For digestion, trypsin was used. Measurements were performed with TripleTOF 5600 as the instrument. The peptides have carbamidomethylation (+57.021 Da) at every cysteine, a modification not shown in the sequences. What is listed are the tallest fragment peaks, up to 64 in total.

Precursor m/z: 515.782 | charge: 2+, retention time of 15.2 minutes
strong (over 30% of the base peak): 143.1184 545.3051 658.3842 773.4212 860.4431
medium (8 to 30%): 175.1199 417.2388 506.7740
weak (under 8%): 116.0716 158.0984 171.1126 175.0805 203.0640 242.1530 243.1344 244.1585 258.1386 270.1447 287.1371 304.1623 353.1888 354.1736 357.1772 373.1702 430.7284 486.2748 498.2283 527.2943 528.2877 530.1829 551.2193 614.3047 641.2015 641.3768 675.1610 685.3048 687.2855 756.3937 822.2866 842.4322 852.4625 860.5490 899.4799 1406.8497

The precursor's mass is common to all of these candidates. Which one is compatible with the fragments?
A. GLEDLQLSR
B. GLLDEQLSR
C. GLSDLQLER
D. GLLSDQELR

GLSDLQLER (C).

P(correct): 99%
Assigned peaks: a2 143.12 | b2 171.11 | y1 175.12 | int SD 203.06 | int LE 243.13 | y2-NH3 287.14 | y2 304.16 | int DLQ 357.18 | b4 373.17 | y3 417.24 | y7(2+) 430.73 | parent-H2O(2+) 506.77 | y4-H2O 527.29 | y4-NH3 528.29 | y4 545.31 | b6 614.30 | y5 658.38 | y6-NH3 756.39 | y6 773.42 | y7-H2O 842.43 | y7 860.44